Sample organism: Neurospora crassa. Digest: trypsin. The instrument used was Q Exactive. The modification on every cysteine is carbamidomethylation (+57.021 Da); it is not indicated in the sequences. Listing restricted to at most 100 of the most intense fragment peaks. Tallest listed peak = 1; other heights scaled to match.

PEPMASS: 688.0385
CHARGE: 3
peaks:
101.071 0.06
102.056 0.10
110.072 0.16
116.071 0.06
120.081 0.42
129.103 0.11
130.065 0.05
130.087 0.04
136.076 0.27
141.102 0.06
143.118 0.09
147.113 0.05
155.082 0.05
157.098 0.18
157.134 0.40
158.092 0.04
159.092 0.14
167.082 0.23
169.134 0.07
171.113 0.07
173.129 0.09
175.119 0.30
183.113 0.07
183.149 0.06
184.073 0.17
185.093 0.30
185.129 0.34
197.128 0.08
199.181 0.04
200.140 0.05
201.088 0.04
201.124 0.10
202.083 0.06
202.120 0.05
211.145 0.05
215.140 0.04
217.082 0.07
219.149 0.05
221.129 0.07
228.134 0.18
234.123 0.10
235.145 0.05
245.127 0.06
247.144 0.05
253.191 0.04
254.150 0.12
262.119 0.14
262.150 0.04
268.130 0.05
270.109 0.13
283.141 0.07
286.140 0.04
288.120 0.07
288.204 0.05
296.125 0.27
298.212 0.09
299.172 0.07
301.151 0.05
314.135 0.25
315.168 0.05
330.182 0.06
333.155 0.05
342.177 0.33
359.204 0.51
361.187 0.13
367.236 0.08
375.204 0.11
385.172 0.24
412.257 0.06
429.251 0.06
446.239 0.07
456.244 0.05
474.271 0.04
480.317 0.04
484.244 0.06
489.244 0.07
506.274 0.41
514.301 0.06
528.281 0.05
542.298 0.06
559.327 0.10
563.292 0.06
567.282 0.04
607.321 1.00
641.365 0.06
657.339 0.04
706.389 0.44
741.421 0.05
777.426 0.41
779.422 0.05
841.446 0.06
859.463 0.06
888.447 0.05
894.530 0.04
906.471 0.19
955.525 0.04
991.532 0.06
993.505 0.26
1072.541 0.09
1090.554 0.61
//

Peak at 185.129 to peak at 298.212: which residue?
For a gap of 113.083, the match is leucine or isoleucine (L/I), with residue mass 113.084.

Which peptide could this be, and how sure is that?
ALLNFVNSLPSEAVTFPSR
Match probability: 99%

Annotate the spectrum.
102.056: immonium E; 120.081: immonium F; 143.118: internal AV-CO; 157.098: internal PS-CO; 157.134: a2; 158.092: y1-NH3; 167.082: internal PS-H2O; 171.113: internal AV; 173.129: internal SL-CO; 175.119: y1; 183.113: internal SL-H2O; 183.149: internal LP-CO; 184.073: internal NS-H2O; 185.093: internal PS; 185.129: b2; 200.140: internal LN-CO; 201.088: internal EA; 201.124: internal SL; 202.083: internal NS; 211.145: internal LP; 217.082: internal SE; 219.149: internal FV-CO; 228.134: internal LN; 234.123: internal NF-CO; 245.127: y2-NH3; 247.144: internal FV; 262.119: internal NF; 262.150: y2; 270.109: internal SEA-H2O; 283.141: internal VNS-H2O; 288.120: internal SEA; 296.125: internal PSE-H2O; 298.212: b3; 301.151: internal VNS; 314.135: internal PSE; 315.168: internal NSL; 342.177: y3-NH3; 359.204: y3; 361.187: internal NFV; 375.204: internal LNF; 385.172: internal PSEA; 412.257: b4; 474.271: internal LNFV; 484.244: internal PSEAV; 489.244: y4-NH3; 506.274: y4; 542.298: b5-NH3; 559.327: b5; 607.321: y5; 641.365: b6-NH3; 706.389: y6; 777.426: y7; 841.446: b8-H2O; 859.463: b8; 888.447: y8-H2O; 906.471: y8; 955.525: b9-NH3; 993.505: y9; 1072.541: y10-H2O; 1090.554: y10